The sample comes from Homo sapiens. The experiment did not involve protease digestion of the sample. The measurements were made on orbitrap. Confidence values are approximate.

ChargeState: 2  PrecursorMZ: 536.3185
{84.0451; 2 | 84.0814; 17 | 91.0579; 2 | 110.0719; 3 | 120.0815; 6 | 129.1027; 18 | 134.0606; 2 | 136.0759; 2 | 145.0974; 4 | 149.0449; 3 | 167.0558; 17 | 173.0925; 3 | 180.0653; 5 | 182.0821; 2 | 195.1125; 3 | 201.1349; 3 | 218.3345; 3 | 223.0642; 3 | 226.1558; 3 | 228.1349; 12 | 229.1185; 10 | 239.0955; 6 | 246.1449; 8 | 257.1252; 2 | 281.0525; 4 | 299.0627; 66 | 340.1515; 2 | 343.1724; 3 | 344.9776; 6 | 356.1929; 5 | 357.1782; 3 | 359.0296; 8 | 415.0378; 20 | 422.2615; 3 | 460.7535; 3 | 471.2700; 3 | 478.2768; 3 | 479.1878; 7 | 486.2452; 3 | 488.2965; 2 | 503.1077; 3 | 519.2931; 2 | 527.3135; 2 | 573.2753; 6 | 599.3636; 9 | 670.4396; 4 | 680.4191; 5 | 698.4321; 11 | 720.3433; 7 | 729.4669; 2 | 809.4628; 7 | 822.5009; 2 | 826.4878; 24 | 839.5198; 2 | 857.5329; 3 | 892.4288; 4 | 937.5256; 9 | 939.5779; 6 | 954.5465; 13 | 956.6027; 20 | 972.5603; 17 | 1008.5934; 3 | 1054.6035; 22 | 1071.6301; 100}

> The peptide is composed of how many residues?
Number of residues: 9.

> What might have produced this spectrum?
#1 DARKKVQQV | very strong

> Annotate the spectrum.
[(84.0451, "Q-17 immonium"), (84.0814, "K-17 immonium"), (228.1349, "y2-18"), (229.1185, "y2-17"), (246.1449, "y2"), (343.1724, "b3"), (356.1929, "y3-18"), (357.1782, "y3-17"), (471.2700, "b4"), (527.3135, "precursor-18^2+"), (599.3636, "b5"), (670.4396, "a6"), (680.4191, "b6-18"), (698.4321, "b6"), (729.4669, "y6"), (809.4628, "b7-17"), (826.4878, "b7"), (937.5256, "b8-17"), (939.5779, "y8-17"), (954.5465, "b8"), (956.6027, "y8"), (1071.6301, "precursor")]

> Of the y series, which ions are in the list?
y2, y6 and y8.

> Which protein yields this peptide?
CDK5 regulatory subunit-associated protein 2 (CDK5RAP2, Q96SN8), residues 148 to 156.

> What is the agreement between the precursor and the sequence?
With a calculated m/z of 536.3171, the error comes to +2.6 ppm.

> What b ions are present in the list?
b3, b4, b5, b6, b7 and b8.